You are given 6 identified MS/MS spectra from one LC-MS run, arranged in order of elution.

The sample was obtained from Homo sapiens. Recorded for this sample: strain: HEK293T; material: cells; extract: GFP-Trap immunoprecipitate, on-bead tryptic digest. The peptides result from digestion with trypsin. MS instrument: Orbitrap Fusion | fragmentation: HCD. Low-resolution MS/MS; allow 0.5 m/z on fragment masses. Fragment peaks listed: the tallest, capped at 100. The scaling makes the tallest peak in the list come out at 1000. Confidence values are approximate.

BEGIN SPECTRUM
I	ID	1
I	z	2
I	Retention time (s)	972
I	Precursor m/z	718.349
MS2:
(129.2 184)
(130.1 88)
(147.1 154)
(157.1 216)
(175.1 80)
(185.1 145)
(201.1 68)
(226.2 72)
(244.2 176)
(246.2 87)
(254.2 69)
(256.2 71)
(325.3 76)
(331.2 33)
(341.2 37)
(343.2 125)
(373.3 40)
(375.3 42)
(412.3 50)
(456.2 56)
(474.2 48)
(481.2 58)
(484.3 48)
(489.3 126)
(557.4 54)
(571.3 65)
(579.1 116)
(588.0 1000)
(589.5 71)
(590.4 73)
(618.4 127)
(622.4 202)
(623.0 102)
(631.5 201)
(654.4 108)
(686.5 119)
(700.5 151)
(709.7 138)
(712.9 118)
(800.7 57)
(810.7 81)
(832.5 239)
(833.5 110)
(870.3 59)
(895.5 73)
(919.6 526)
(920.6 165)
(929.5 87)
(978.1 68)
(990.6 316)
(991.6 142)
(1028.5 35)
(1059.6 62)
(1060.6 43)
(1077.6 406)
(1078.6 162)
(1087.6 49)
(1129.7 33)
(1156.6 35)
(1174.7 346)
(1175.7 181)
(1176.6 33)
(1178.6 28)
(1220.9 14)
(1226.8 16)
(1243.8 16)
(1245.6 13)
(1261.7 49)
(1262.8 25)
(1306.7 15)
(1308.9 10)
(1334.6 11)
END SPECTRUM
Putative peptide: SSSPSASLTENEVK
Est. probability: 0.99
Molecular formula: C58H98N16O26; Calculated monoisotopic mass: 1434.6838 Da; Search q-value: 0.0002; Organism: Homo sapiens
Labelled peaks: 129.2 is y1-H2O | 147.1 is a2 or y1 | 157.1 is b2-H2O | 175.1 is b2 | 244.2 is b3-H2O | 246.2 is y2 | 331.2 is a4 | 341.2 is b4-H2O | 375.3 is y3 | 489.3 is y4 | 588.0 is y11^2 | 618.4 is y5 | 622.4 is y12-H2O^2 | 631.5 is y12^2 | 709.7 is precursor-H2O^2 | 832.5 is y7 | 833.5 is y7 M+1 | 919.6 is y8 | 920.6 is y8 M+1 | 929.5 is b10-H2O | 990.6 is y9 | 991.6 is y9 M+1 | 1059.6 is y10-H2O | 1077.6 is y10 | 1078.6 is y10 M+1 | 1156.6 is y11-H2O | 1174.7 is y11 | 1175.7 is y11 M+1

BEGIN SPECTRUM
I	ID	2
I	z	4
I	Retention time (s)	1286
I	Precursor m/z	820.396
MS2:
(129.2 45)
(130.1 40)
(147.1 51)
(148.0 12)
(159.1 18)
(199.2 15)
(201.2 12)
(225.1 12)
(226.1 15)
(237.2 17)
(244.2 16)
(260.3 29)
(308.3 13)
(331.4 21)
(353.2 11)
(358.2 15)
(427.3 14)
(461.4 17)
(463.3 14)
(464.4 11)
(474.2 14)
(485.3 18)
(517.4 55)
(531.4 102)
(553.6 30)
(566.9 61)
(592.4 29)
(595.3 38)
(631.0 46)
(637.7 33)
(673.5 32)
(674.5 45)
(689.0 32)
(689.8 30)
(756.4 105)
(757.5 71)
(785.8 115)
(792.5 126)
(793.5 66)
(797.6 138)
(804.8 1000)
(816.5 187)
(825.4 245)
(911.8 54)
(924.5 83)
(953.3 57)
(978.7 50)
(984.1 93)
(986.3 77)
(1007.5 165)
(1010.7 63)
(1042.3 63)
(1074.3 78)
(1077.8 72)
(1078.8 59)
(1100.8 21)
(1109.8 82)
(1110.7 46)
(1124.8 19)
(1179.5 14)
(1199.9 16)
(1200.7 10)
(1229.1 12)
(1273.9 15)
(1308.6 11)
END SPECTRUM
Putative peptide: SHIRTDDVHAKDNTRPGANSPEM[+15.9949]WSEAIK
Est. probability: 0.99
Molecular formula: C137H216N44O48S; Calculated monoisotopic mass: 3277.5534 Da; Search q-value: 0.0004; Organism: Homo sapiens
Labelled peaks: 129.2 is y1-H2O | 147.1 is y1 | 260.3 is y2 | 331.4 is y3 | 531.4 is b9^2 | 566.9 is b10^2 | 595.3 is b5 | 631.0 is b11^2 | 785.8 is y21^3 | 825.4 is b7 | 924.5 is b8 | 1007.5 is b27^3 | 1074.3 is y19^2 | 1100.8 is y20-H2O^2 | 1109.8 is y20^2

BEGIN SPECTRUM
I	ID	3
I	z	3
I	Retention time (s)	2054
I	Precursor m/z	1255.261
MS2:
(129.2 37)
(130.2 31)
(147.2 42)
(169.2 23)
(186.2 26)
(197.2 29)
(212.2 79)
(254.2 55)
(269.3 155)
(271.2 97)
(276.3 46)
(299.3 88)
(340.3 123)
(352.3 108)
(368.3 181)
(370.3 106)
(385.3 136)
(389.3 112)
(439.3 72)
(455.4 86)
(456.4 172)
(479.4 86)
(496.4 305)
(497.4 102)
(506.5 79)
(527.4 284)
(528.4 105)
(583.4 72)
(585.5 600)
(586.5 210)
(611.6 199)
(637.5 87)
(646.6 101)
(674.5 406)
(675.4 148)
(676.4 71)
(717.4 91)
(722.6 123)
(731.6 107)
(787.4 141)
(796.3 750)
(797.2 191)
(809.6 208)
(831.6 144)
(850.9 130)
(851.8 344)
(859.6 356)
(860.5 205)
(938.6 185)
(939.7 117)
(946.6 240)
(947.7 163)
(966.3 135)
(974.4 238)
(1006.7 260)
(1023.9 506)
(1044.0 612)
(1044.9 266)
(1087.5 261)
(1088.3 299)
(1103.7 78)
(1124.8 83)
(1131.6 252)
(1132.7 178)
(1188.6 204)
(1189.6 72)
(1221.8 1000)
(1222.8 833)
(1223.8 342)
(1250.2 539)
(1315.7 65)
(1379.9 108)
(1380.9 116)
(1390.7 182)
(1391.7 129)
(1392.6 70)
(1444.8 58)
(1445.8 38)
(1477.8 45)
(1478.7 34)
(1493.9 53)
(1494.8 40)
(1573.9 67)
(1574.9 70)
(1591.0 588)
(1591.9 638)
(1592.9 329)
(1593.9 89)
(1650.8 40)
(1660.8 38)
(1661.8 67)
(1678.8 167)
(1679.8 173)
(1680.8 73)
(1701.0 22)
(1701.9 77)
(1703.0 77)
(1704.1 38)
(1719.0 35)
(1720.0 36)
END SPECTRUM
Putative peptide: NRNAAFGQSGGAGSDSNSPGNVQPNSAPSVESHPVLEK
Est. probability: 0.99
Molecular formula: C155H243N51O59; Calculated monoisotopic mass: 3762.7582 Da; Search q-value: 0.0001; Organism: Homo sapiens
Labelled peaks: 129.2 is y1-H2O | 147.2 is y1 | 254.2 is b2-NH3 | 271.2 is b2 | 276.3 is y2 | 368.3 is b3-NH3 | 385.3 is b3 | 389.3 is y3 | 439.3 is b4-NH3 | 456.4 is b4 | 527.4 is b5 | 528.4 is b5 M+1 | 585.5 is y5 | 586.5 is y5 M+1 | 611.6 is y11^2 | 674.5 is b6 | 675.4 is b6 M+1 | 722.6 is y6 | 731.6 is b7 | 796.3 is y15^2 or b17^2 | 809.6 is y7 | 859.6 is b8 | 860.5 is b8 M+1 | 938.6 is y8 | 939.7 is y8 M+1 | 946.6 is b9 | 947.7 is b9 M+1 | 974.4 is b21^2 | 1023.9 is b22^2 | 1044.0 is y20^2 | 1087.5 is b23^2 or y21^2 | 1124.8 is y10 | 1131.6 is b12 | 1132.7 is b12 M+1 | 1188.6 is b13 | 1189.6 is b13 M+1 | 1221.8 is y11 | 1222.8 is y11 M+1 | 1379.9 is y13 | 1390.7 is b15 | 1391.7 is b15 M+1 | 1477.8 is b16 | 1478.7 is b16 M+1 | 1493.9 is y14 | 1494.8 is y14 M+1 | 1574.9 is b17-NH3 | 1591.0 is y15 | 1591.9 is b17 | 1592.9 is b17 M+1 | 1650.8 is a18 | 1660.8 is b18-H2O | 1661.8 is b18-NH3 | 1678.8 is b18 | 1679.8 is b18 M+1 | 1701.0 is y16-H2O | 1701.9 is y16-NH3 | 1703.0 is y16-NH3 M+1 | 1719.0 is y16 | 1720.0 is y16 M+1

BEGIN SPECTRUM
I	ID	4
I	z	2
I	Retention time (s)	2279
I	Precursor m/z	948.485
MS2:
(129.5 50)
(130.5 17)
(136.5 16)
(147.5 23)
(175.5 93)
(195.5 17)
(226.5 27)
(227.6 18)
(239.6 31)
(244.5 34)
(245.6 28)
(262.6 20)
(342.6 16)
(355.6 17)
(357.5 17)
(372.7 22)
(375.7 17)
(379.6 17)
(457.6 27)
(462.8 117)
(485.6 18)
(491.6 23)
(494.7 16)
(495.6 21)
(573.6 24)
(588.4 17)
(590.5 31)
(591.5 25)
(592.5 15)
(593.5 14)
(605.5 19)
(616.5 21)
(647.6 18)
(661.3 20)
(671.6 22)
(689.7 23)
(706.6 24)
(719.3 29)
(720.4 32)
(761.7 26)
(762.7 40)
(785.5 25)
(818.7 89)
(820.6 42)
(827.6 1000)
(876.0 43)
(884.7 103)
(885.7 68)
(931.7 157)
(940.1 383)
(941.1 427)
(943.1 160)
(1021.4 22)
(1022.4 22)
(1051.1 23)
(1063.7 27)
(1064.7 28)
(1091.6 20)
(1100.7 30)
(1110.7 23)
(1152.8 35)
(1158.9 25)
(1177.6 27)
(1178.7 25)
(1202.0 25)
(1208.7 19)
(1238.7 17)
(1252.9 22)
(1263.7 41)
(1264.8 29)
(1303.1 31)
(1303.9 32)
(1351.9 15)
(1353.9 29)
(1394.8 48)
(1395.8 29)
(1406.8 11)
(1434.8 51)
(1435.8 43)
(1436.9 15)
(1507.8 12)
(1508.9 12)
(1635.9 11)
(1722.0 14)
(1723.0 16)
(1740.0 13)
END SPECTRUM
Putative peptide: KDQIMYERLQESLSR
Est. probability: 0.99
Molecular formula: C80H134N24O27S; Calculated monoisotopic mass: 1894.9571 Da; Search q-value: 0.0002; Organism: Homo sapiens
Labelled peaks: 175.5 is y1 | 226.5 is b2-H2O | 262.6 is y2 | 372.7 is b3 | 457.6 is a4 | 573.6 is y5-H2O | 616.5 is b5 | 706.6 is y11^2 | 761.7 is b6-H2O | 762.7 is b6-NH3 | 884.7 is y14^2 | 1064.7 is b8

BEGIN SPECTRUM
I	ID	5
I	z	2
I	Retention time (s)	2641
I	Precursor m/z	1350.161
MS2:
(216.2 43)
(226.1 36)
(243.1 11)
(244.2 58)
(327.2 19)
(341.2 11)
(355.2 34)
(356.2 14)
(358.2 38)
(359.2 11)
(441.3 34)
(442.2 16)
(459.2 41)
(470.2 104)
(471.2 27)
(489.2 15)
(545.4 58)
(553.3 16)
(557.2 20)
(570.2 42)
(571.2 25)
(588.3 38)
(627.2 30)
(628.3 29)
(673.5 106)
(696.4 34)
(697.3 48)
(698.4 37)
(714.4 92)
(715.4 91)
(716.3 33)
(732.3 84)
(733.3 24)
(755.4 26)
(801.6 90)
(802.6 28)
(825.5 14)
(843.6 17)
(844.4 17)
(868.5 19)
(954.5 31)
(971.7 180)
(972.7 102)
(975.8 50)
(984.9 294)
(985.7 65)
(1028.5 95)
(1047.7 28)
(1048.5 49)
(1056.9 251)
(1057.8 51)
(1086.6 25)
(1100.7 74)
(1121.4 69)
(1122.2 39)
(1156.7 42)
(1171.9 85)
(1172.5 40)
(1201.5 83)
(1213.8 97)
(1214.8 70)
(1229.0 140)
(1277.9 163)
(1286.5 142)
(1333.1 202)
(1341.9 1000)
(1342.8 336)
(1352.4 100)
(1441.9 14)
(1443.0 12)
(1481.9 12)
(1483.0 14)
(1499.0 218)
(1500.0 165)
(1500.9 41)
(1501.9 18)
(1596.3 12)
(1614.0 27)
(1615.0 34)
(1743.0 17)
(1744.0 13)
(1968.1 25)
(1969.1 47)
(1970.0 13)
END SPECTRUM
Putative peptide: NENTEGSPQEDGVELEGLKQRLEK
Est. probability: 0.99
Molecular formula: C111H183N33O45; Calculated monoisotopic mass: 2698.3046 Da; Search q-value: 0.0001; Organism: Homo sapiens
Labelled peaks: 216.2 is a2 | 226.1 is b2-H2O | 244.2 is b2 | 341.2 is b3-NH3 | 358.2 is b3 | 359.2 is b3 M+1 | 441.3 is b4-H2O | 459.2 is b4 | 545.4 is y4 | 570.2 is b5-H2O | 588.3 is b5 | 627.2 is b6-H2O | 673.5 is y5 | 714.4 is b7-H2O | 732.3 is b7 | 733.3 is b7 M+1 | 801.6 is y6 | 802.6 is y6 M+1 | 971.7 is y8 | 972.7 is y8 M+1 | 975.8 is y17-H2O^2 | 984.9 is y17^2 | 1028.5 is y18^2 | 1047.7 is y19-H2O^2 | 1056.9 is y19^2 | 1086.6 is b10 | 1100.7 is y9 | 1121.4 is y20^2 | 1171.9 is y21^2 | 1201.5 is b11 | 1213.8 is y10 | 1214.8 is y10 M+1 | 1229.0 is y22^2 | 1481.9 is y13-NH3 | 1499.0 is y13 | 1500.0 is y13 M+1 | 1614.0 is y14 | 1615.0 is y14 M+1 | 1968.1 is y17

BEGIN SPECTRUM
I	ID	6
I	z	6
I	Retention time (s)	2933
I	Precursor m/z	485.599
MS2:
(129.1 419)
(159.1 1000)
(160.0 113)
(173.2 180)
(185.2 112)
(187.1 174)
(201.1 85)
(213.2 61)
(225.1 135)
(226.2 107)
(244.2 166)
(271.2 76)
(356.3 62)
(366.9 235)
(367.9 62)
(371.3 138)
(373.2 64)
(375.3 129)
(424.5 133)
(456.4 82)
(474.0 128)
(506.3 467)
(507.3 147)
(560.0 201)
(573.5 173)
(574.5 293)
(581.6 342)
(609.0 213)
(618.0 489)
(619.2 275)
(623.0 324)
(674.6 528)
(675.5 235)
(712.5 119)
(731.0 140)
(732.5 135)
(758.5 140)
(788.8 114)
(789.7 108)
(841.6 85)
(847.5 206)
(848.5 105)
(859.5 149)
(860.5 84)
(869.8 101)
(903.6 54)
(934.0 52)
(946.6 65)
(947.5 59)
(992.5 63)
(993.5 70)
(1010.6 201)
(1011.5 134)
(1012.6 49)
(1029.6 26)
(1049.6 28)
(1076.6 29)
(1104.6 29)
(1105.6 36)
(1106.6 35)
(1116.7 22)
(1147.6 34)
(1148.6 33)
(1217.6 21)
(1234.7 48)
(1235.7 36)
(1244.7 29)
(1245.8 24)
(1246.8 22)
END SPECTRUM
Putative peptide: SVVGNLHRLGVTNTIISHYDGRQFPK
Est. probability: 0.90
Molecular formula: C129H206N40O37; Calculated monoisotopic mass: 2907.5468 Da; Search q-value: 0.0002; Organism: Homo sapiens
Labelled peaks: 129.1 is y1-H2O | 159.1 is a2 | 187.1 is b2 | 244.2 is y2 | 366.9 is y6^2 | 424.5 is y7^2 | 574.5 is y9^2 | 674.6 is b13^2 | 731.0 is y12^2 | 732.5 is y6 | 847.5 is y7 | 848.5 is y7 M+1 | 992.5 is y8-H2O | 993.5 is y8-NH3 | 1010.6 is y8 | 1011.5 is y8 M+1 | 1147.6 is y9 | 1234.7 is y10 | 1235.7 is y10 M+1